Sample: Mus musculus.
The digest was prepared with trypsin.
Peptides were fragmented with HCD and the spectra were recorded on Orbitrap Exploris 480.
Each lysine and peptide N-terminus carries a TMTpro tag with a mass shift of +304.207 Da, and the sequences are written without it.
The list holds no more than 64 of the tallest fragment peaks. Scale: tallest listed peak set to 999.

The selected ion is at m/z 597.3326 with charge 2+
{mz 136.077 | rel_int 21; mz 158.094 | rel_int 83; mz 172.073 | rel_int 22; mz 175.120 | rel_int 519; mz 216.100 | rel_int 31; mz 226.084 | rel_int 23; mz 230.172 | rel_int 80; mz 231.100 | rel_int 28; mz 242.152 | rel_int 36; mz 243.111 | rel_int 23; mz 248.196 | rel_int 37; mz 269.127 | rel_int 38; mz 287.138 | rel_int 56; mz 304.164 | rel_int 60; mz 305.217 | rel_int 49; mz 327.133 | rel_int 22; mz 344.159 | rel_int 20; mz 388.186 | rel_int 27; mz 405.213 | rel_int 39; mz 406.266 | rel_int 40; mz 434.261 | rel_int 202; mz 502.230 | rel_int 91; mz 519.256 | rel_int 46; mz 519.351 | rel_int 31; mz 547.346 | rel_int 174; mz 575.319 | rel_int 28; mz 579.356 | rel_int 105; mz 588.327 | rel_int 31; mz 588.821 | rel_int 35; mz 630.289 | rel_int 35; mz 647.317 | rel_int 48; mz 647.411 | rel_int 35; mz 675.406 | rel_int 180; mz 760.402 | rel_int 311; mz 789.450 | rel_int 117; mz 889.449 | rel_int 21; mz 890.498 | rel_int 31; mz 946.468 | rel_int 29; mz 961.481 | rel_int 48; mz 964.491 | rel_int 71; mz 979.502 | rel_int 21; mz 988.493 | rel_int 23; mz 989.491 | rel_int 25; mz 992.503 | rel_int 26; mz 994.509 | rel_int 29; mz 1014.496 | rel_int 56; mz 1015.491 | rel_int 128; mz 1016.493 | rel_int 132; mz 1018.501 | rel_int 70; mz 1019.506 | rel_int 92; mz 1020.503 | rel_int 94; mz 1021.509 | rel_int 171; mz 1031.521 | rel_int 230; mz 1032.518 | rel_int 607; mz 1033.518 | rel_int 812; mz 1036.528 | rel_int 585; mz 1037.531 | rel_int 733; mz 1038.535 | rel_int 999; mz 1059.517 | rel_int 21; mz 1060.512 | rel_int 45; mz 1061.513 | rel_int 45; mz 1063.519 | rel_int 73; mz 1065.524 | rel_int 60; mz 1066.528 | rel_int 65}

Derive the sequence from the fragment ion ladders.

Neutral precursor mass: 1192.651 Da, from m/z 597.3326 at charge 2+.

y series, C-terminal residue first, counted from water plus a proton (19.018):
y1 175.120: +156.102 = R
y2 304.164: +129.044 = E
y3 405.213: +101.049 = T
y4 519.256: +114.043 = N
y5 647.317: +128.061 = Q
y6 760.402: +113.085 = L/I
Subtract the last y ion from the whole peptide (MH+): 433.26 = E with the terminal +304.21

b ions: N-terminus first, starting mass one proton (1.007):
b1 434.261: +433.254 = E with the terminal +304.21
b2 547.346: +113.085 = L/I
b3 675.406: +128.060 = Q
b4 789.450: +114.044 = N
b5 890.498: +101.048 = T
MH+ less water exceeds the last b ion by 285.15, corresponding to a gap consistent with E + R, or V + W

Match = ELQNTER, mass (calc.) = 1192.637 Da. The masses do not tell L from I, so that choice is not read from the ladders.

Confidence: 99%
Assigned peaks: 158.094: y1-NH3, 175.120: y1, 287.138: y2-NH3, 304.164: y2, 305.217: cleaved tag, 344.159: int(QNT), 388.186: y3-NH3, 405.213: y3, 406.266: a1, 434.261: b1, 502.230: y4-NH3, 519.256: y4, 519.351: a2, 547.346: b2, 588.327: precursor-H2O++, 588.821: precursor-NH3++, 630.289: y5-NH3, 647.317: y5, 647.411: a3, 675.406: b3, 760.402: y6, 789.450: b4, 890.498: b5